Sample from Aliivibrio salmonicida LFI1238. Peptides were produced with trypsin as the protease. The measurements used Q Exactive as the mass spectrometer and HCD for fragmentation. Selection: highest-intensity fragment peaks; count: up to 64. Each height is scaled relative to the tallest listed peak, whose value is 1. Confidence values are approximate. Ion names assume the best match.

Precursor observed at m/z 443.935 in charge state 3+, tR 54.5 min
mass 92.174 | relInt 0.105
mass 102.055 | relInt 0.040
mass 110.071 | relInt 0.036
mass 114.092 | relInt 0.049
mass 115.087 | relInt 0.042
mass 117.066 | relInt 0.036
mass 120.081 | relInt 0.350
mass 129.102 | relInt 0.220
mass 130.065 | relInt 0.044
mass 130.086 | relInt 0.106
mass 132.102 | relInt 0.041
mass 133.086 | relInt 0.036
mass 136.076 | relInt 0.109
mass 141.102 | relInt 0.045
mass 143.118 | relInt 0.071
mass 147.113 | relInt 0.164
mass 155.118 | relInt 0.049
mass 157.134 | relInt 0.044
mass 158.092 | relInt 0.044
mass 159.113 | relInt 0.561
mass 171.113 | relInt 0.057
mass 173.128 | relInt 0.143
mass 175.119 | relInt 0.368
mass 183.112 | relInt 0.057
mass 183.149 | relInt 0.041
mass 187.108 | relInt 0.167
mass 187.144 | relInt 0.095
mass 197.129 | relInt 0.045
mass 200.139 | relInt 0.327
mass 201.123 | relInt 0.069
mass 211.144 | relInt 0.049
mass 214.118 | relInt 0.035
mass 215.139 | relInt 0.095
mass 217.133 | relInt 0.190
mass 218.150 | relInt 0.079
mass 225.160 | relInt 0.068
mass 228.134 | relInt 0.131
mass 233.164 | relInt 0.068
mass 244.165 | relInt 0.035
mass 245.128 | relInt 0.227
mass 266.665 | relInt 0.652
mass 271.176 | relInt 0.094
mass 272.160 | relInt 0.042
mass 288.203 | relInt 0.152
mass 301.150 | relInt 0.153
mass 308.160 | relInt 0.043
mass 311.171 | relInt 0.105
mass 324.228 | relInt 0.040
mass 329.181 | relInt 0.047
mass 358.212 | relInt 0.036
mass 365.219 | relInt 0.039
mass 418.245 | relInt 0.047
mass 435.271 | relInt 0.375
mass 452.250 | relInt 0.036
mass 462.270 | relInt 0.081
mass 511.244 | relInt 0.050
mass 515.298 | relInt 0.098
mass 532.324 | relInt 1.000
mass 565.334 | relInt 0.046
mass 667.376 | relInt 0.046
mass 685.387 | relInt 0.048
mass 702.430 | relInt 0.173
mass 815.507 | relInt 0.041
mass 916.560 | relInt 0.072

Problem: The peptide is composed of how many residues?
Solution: Peptide length = 12 residues.

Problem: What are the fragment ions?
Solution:
ion	m/z
y1 +R	175.119
y2 +I	288.203
y3 +F	435.271
y4 +P	532.324
y4²⁺	266.665
y6 +GL	702.430
y7 +L	815.507
y8 +T	916.560
b2 +SV	187.108
b3 +N	301.150
b7	685.387
y1-NH3	158.092
y2-NH3	271.176
y3-NH3	418.245
y4-NH3	515.298
b7-H2O	667.376
a2	159.113
int(LG-CO)	143.118
int(LG)	171.113
int(LP-CO)	183.149
int(IT-CO)	187.144
int(IT-H2O)	197.129
int(NI-CO)	200.139
int(LP)	211.144
int(VN)	214.118
int(IT)	215.139
int(PF-CO)	217.133
int(NI)	228.134
int(PF)	245.128
int(TLG)	272.160
int(NIT-H2O)	311.171
int(NIT)	329.181
int(LPF)	358.212
F immonium	120.081

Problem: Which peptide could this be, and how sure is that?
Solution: SVNITLGLPFIR
Estimated probability: 0.99
Also possible: none in contention